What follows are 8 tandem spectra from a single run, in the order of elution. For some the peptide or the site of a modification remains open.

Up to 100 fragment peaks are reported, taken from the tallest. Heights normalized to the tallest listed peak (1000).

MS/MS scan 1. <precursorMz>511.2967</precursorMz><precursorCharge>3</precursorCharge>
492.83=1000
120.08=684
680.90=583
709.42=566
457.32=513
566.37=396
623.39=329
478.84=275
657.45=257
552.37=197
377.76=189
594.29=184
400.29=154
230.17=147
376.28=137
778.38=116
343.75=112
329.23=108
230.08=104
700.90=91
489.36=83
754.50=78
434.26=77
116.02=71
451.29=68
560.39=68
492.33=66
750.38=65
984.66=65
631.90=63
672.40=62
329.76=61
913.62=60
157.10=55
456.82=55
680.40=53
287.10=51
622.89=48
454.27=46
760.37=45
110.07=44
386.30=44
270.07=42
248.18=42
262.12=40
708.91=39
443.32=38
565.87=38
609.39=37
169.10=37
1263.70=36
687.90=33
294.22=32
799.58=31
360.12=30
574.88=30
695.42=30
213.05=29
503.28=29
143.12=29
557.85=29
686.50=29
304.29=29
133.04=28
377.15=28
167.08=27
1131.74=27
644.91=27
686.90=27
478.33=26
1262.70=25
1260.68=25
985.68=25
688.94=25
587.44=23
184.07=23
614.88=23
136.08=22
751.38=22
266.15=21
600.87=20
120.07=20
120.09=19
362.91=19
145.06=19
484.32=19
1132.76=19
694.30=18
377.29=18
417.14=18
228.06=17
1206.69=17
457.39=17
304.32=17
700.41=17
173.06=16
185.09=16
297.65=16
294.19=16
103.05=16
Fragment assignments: 376.28 is y1, 489.36 is y2, 560.39 is y3, 657.45 is y4, 329.23 is y4^2+, 754.50 is y5, 377.76 is y5^2+, 434.26 is b2, 594.29 is b3, 778.38 is b5, 760.37 is b5-H2O, 750.38 is a5, 266.15 is internal PPA, 120.08 is immonium F, 133.04 is immonium C(cam), 230.17 is tag ion
Peptide call: (tmt)-GFC(cam)PSPPALK(tmt)
How sure: 99%

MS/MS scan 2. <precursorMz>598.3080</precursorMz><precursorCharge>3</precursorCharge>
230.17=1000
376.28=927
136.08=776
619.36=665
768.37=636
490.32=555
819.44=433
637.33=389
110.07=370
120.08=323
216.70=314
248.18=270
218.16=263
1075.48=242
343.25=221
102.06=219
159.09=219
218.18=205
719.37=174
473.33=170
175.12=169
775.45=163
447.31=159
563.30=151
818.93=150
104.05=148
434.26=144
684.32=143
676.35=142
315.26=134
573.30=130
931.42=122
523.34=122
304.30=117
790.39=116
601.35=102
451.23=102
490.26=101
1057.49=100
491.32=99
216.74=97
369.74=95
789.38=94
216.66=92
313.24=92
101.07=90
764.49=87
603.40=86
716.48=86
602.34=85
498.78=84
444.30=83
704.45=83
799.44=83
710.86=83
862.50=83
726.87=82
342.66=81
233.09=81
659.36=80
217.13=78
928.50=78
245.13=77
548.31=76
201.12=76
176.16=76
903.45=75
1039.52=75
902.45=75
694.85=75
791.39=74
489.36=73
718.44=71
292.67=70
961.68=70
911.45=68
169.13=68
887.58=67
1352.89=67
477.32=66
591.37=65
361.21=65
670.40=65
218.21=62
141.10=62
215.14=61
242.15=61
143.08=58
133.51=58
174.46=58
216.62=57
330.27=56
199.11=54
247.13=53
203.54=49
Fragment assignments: 376.28 is y1, 490.32 is y2, 619.36 is y3, 718.44 is y4, 775.45 is y5, 862.50 is y6, 361.21 is b1, 490.26 is b2, 637.33 is b3, 768.37 is b4, 931.42 is b5, 1075.48 is b7, 601.35 is y3-H2O, 602.34 is y3-NH3, 102.06 is immonium E, 104.05 is immonium M, 120.08 is immonium F, 136.08 is immonium Y, 230.17 is tag ion
Peptide call: (tmt)-MEFMYSGVENK(tmt)
How sure: 99%

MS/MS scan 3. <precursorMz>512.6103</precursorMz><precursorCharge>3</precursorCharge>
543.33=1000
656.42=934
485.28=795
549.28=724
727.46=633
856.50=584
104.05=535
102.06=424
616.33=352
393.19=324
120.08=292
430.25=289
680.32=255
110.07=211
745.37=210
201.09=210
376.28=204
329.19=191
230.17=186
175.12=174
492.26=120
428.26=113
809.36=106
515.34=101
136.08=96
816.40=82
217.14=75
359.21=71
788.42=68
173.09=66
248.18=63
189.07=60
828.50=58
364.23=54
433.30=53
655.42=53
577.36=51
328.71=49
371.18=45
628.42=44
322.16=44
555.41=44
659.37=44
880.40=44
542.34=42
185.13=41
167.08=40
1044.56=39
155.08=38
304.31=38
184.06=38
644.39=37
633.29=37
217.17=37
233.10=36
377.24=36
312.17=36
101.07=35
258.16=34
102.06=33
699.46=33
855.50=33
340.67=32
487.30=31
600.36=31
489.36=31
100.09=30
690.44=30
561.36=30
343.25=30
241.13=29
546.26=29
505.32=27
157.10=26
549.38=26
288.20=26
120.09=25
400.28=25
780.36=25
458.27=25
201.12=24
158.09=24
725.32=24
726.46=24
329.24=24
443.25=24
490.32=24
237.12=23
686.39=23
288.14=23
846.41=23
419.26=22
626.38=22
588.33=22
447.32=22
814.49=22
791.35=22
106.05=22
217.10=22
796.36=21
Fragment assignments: 175.12 is y1, 322.16 is y2, 393.19 is y3, 492.26 is y4, 549.28 is y5, 680.32 is y6, 340.67 is y6^2+, 809.36 is y7, 880.40 is y8, 359.21 is b1, 430.25 is b2, 543.33 is b3, 656.42 is b4, 727.46 is b5, 856.50 is b6, 1044.56 is b8, 158.09 is y1-NH3, 258.16 is y2-CH4SO, 329.19 is y3-CH4SO, 428.26 is y4-CH4SO, 485.28 is y5-CH4SO, 616.33 is y6-CH4SO, 745.37 is y7-CH4SO, 791.35 is y7-H2O, 816.40 is y8-CH4SO, 515.34 is a3, 628.42 is a4, 699.46 is a5, 828.50 is a6, 157.10 is internal GV, 173.09 is internal AE-CO, 185.13 is internal AL, 189.07 is internal MG, 201.09 is internal AE, 288.14 is internal MGV, 102.06 is immonium E, 104.05 is immonium M, 230.17 is tag ion
Peptide call: (tmt)-EALLAEMGVAM(ox)R
How sure: 99%

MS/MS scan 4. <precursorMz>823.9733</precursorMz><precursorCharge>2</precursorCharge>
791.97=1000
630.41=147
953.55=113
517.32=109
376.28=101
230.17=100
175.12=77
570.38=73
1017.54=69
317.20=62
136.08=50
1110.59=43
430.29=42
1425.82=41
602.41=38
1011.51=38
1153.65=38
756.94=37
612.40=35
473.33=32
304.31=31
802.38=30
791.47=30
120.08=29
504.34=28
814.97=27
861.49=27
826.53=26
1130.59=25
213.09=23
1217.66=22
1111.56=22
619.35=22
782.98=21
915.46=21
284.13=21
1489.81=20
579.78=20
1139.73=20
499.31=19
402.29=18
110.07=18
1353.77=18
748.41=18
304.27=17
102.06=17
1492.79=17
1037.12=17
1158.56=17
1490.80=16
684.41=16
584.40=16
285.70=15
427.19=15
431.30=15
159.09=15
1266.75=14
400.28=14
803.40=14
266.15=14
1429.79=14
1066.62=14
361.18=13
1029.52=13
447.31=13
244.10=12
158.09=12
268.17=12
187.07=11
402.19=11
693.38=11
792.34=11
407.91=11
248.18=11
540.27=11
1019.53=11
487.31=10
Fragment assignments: 175.12 is y1, 361.18 is y3, 1017.54 is y9, 1217.66 is y11, 317.20 is b1, 430.29 is b2, 517.32 is b3, 630.41 is b4, 826.53 is b6, 1139.73 is b9, 158.09 is y1-NH3, 803.40 is y7-H2O, 953.55 is y9-CH4SO, 1066.62 is y10-CH4SO, 1153.65 is y11-CH4SO, 1266.75 is y12-CH4SO, 499.31 is b3-H2O, 612.40 is b4-H2O, 402.29 is a2, 602.41 is a4, 791.97 is precursor-CH4SO^2+, 814.97 is precursor-H2O^2+, 102.06 is immonium E, 230.17 is tag ion
Peptide call: (tmt)-SLSIPVSLLM(ox)GER
How sure: 99%

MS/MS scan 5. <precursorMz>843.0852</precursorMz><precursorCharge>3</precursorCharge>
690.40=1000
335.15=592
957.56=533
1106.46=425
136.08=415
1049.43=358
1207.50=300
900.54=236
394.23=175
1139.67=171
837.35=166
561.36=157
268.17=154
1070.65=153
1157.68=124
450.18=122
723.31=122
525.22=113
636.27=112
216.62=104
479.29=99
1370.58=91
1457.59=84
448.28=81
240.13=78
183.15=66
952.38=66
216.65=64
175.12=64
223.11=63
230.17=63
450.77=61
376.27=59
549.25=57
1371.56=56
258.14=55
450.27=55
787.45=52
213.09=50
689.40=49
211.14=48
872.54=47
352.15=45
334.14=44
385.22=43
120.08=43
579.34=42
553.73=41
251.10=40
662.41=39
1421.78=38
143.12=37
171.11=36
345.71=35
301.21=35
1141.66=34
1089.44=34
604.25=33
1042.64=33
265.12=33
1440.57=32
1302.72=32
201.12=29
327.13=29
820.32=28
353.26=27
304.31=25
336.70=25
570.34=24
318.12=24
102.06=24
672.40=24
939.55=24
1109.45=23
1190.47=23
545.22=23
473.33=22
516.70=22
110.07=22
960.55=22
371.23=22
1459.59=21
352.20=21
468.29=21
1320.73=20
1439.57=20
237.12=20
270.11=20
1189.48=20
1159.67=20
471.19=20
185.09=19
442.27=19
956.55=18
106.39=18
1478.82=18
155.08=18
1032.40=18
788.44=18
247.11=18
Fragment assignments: 175.12 is y1, 335.15 is y2, 450.18 is y3, 549.25 is y4, 636.27 is y5, 723.31 is y6, 837.35 is y7, 952.38 is y8, 1049.43 is y9, 525.22 is y9^2+, 1106.46 is y10, 553.73 is y10^2+, 1207.50 is y11, 604.25 is y11^2+, 1457.59 is y13, 301.21 is b1, 448.28 is b2, 561.36 is b3, 690.40 is b4, 787.45 is b5, 900.54 is b6, 957.56 is b7, 1070.65 is b8, 1157.68 is b9, 1320.73 is b10, 1421.78 is b11, 1478.82 is b12, 318.12 is y2-NH3, 820.32 is y7-NH3, 1032.40 is y9-NH3, 516.70 is y9-NH3^2+, 1089.44 is y10-NH3, 545.22 is y10-NH3^2+, 1189.48 is y11-H2O, 1190.47 is y11-NH3, 1440.57 is y13-NH3, 672.40 is b4-H2O, 939.55 is b7-H2O, 1139.67 is b9-H2O, 662.41 is a4, 872.54 is a6, 143.12 is internal LG-CO, 155.08 is internal GP, 171.11 is internal LG, 183.15 is internal PL-CO, 185.09 is internal PD-CO, 201.12 is internal LS, 211.14 is internal PL, 213.09 is internal PD, 223.11 is internal SY-CO, 237.12 is internal YT-CO, 240.13 is internal GLS-H2O, 247.11 is internal YT-H2O, 251.10 is internal SY, 258.14 is internal GLS, 265.12 is internal YT, 268.17 is internal PLG, 270.11 is internal GPD, 327.13 is internal PDN, 334.14 is internal SYT-H2O, 352.15 is internal SYT, 371.23 is internal LGLS, 468.29 is internal PLGLS, 102.06 is immonium E, 120.08 is immonium F, 136.08 is immonium Y, 230.17 is tag ion
Peptide call: (tmt)-AFLEPLGLSYTGPDNSSVDC(cam)R
How sure: 99%

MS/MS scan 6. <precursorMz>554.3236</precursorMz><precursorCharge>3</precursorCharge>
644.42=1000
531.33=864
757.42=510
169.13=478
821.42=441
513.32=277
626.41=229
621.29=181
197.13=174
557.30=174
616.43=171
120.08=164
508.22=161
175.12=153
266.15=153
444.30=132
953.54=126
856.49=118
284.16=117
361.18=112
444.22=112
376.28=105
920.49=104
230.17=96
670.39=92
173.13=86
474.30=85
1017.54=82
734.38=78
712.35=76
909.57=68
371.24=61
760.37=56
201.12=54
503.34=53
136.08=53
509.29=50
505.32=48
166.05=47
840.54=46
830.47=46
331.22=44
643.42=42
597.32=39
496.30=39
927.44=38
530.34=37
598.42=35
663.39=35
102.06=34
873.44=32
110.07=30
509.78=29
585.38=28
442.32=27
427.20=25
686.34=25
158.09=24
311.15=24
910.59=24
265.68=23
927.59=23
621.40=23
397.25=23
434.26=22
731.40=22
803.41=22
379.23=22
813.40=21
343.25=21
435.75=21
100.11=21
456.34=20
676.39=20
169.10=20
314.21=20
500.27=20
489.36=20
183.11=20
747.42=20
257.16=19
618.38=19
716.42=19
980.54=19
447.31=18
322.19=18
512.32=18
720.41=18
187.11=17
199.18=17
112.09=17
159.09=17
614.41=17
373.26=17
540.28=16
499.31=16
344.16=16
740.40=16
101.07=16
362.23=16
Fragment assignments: 175.12 is y1, 361.18 is y3, 508.22 is y4, 311.15 is y5^2+, 734.38 is y6, 821.42 is y7, 920.49 is y8, 1017.54 is y9, 331.22 is b1, 444.30 is b2, 531.33 is b3, 644.42 is b4, 840.54 is b6, 158.09 is y1-NH3, 344.16 is y3-NH3, 444.22 is y4-CH4SO, 670.39 is y6-CH4SO, 757.42 is y7-CH4SO, 803.41 is y7-H2O, 856.49 is y8-CH4SO, 953.54 is y9-CH4SO, 500.27 is y9-H2O^2+, 557.30 is y10-NH3^2+, 513.32 is b3-H2O, 626.41 is b4-H2O, 909.57 is b7-H2O, 503.34 is a3, 616.43 is a4, 169.10 is internal VS-H2O, 169.13 is internal PV-CO, 173.13 is internal LS-CO, 183.11 is internal LS-H2O, 187.11 is internal VS, 197.13 is internal PV, 201.12 is internal LS, 266.15 is internal PVS-H2O, 284.16 is internal PVS, 314.21 is internal LSI, 397.25 is internal SIPV, 102.06 is immonium E, 112.09 is immonium R-NH3, 230.17 is tag ion
Peptide call: (tmt)-TLSIPVSLLM(ox)GER
How sure: 99%

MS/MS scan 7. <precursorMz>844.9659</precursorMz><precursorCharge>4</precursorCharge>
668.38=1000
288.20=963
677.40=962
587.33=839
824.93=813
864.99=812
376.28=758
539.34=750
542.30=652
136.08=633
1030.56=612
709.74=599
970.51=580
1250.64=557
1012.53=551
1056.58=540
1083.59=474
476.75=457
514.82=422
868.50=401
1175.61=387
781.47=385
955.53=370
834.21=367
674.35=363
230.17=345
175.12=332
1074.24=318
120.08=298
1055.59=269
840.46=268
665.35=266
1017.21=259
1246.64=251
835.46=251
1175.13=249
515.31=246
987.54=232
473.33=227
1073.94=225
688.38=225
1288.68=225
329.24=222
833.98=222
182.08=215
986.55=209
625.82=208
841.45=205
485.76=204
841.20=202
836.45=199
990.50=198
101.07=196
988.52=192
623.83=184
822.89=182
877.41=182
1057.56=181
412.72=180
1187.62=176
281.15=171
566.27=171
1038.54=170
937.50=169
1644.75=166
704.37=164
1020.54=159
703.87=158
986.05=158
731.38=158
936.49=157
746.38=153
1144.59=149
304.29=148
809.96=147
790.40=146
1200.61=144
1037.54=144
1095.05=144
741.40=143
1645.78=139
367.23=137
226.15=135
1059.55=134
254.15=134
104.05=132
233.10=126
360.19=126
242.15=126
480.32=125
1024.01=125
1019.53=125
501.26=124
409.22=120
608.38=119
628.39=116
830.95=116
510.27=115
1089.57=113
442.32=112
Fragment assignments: 175.12 is y1, 288.20 is y2, 1250.64 is y11, 625.82 is y11^2+, 703.87 is y12^2+, 824.93 is y14^2+, 1012.53 is y17^2+, 329.24 is b1, 442.32 is b2, 514.82 is b7^2+, 677.40 is b10^2+, 864.99 is b13^2+, 986.05 is b15^2+, 709.74 is b16^3+, 840.46 is b20^3+, 987.54 is b24^3+, 1030.56 is b25^3+, 1055.59 is b16-NH3^2+, 101.07 is immonium Q, 120.08 is immonium F, 230.17 is tag ion, 704.37 is y12^2+ isotope, 986.55 is b15^2+ isotope
Peptide call: (tmt)-VLTLSERPLDFLDLERPPPTPQSEEIR
How sure: 90%

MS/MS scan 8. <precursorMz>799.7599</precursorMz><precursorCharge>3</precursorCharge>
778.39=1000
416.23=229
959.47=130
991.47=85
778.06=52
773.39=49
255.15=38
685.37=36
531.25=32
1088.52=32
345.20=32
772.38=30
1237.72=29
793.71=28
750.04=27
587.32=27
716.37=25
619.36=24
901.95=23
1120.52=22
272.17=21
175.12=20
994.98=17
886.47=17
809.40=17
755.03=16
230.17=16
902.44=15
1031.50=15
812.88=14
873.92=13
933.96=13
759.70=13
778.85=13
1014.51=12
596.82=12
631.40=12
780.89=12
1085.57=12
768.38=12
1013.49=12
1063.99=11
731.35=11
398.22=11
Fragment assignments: 175.12 is y1, 1237.72 is y11, 619.36 is y11^2+, 685.37 is b5, 1013.49 is b8, 230.17 is tag ion
Peptide call: (tmt)-SAEPAPC(cam)AFPPELLESLALR
How sure: 60%

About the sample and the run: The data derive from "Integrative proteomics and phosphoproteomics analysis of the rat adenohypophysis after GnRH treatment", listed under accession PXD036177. The sample derives from Rattus norvegicus. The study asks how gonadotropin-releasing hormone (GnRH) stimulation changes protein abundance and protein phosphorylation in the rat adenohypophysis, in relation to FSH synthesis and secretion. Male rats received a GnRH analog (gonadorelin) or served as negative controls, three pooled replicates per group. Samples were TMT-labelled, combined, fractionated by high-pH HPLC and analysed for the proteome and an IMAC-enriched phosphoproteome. Experimental condition: material: adenohypophysis; multiplexed conditions: negative control and GnRH (gonadorelin) treated. The digestion used trypsin. Spectra from Q Exactive HF, fragmentation method HCD.